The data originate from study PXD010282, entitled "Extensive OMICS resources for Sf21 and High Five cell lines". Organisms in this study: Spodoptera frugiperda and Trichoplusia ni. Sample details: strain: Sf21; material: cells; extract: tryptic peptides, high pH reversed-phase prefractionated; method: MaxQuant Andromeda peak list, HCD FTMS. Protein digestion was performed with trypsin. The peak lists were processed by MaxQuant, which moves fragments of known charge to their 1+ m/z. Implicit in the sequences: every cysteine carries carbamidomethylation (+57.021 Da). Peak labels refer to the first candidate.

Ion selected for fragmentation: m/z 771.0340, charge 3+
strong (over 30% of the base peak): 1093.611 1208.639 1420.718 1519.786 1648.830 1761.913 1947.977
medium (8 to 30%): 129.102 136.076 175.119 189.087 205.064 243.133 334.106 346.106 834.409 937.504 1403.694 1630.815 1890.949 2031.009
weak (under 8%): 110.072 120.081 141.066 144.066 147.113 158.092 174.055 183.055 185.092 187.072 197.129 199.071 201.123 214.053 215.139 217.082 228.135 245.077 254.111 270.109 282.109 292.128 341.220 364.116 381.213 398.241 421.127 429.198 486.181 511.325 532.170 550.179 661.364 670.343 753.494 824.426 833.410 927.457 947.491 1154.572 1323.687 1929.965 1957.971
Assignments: y1 at 175.119; y6 at 661.364; y7 at 824.426; y8 at 937.504; y9 at 1093.611; y10 at 1208.639; y12 at 1420.718; y13 at 1519.786; y14 at 1648.830; y15 at 1761.913; y16 at 1890.949; y17 at 1947.977; b2 at 217.082; b3 at 364.116; b5 at 550.179; y1-NH3 at 158.092; y12-NH3 at 1403.694; y14-H2O at 1630.815; y17-H2O at 1929.965; y18-CH4SO at 2031.009; b2-H2O at 199.071; b3-H2O at 346.106; b5-CH4SO at 486.181; b5-H2O at 532.170; a2 at 189.087; int. GE at 187.072; int. VP at 197.129; int. M[Oxidation]G at 205.064; int. TL at 215.139; int. EL at 243.133; int. M[Oxidation]GE at 334.106; int. GELE at 429.198; imm Y at 136.076
Candidate sequences:
  DTM[Oxidation]GELEVPDDRLYGSQTLR | high
Mods: oxidation on M3 | Elemental formula: C96H155N27O37S | Calculated mass: 2310.0798 Da | Residues whose order the peaks leave open: D1-T2, P9-D10, G15-L19